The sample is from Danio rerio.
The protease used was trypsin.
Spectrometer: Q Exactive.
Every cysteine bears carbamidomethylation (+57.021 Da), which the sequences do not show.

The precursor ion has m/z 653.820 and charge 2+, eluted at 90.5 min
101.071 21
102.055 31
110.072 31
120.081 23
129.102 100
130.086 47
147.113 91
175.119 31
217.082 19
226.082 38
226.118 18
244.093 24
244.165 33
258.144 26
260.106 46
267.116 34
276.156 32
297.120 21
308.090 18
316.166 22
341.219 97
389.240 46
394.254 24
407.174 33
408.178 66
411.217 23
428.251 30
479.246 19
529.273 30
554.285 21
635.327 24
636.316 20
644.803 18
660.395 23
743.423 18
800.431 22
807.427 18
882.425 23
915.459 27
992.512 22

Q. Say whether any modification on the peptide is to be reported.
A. Yes - oxidation on M6.

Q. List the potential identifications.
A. ENAGQM(ox)TAVIEK (confidence 99%)

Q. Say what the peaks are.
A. 101.071 -> imm(Q); 102.055 -> a(1); 129.102 -> y(1)-H2O; 130.086 -> y(1)-NH3; 147.113 -> y(1); 226.082 -> b(2)-H2O; 244.093 -> b(2); 258.144 -> y(2)-H2O; 276.156 -> y(2); 297.120 -> b(3)-H2O; 389.240 -> y(3); 660.395 -> y(6); 807.427 -> y(7); 992.512 -> y(9)